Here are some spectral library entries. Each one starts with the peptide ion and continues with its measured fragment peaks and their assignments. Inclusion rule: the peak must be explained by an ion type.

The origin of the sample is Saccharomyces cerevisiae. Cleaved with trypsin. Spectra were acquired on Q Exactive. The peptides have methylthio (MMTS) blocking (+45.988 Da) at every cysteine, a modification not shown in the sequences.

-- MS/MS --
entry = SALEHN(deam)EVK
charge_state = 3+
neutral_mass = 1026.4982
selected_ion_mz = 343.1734
mz | RA | ion
72.081 | 16 | V immonium
84.045 | 6 | E-H2O immonium
84.081 | 58 | K-NH3 immonium
86.097 | 100 | L/I immonium
102.055 | 8 | E immonium
110.071 | 39 | H immonium
129.102 | 74 | y1-H2O
130.086 | 30 | y1-NH3
131.081 | 66 | a2
147.112 | 39 | y1
157.133 | 18 | AL-CO internal
159.076 | 14 | b2
185.128 | 7 | AL internal
215.138 | 16 | LE-CO internal
243.133 | 5 | LE internal
246.180 | 21 | y2
253.092 | 6 | HN(deam) internal
314.156 | 13 | y5++
357.212 | 6 | y3-H2O
369.673 | 8 | y6-H2O++
382.134 | 9 | EHN(deam) internal
435.221 | 11 | y7++
490.250 | 16 | y4
627.307 | 18 | y5
756.344 | 8 | y6
Match confidence: firm

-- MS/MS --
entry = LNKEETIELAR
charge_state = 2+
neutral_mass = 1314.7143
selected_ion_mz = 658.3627
mz | RA | ion
175.119 | 22 | y1
211.107 | 9 | b2-NH3
228.134 | 21 | b2
243.145 | 8 | NK internal
246.156 | 8 | y2
258.145 | 11 | KE internal
359.240 | 6 | y3
468.242 | 7 | b4-NH3
485.271 | 22 | b4
488.283 | 11 | y4
544.800 | 39 | y9++
601.361 | 19 | y5
614.311 | 8 | b5
649.852 | 22 | p-NH3++
702.413 | 42 | y6
831.452 | 91 | y7
942.487 | 7 | y8-H2O
960.498 | 100 | y8
Match confidence: firm

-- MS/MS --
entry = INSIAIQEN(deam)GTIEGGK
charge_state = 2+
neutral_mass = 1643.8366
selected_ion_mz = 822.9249
mz | RA | ion
129.102 | 28 | y1-H2O
201.122 | 30 | SI internal
228.134 | 34 | b2
254.149 | 49 | SIA-H2O internal
261.153 | 40 | y3
272.159 | 32 | SIA internal
297.154 | 94 | b3-H2O
315.165 | 100 | b3
390.198 | 26 | y4
661.346 | 89 | y7
776.374 | 43 | y8
905.415 | 83 | y9
1016.465 | 49 | y10-NH3
1033.480 | 41 | y10
1146.566 | 44 | y11
1217.594 | 47 | y12
Match confidence: firm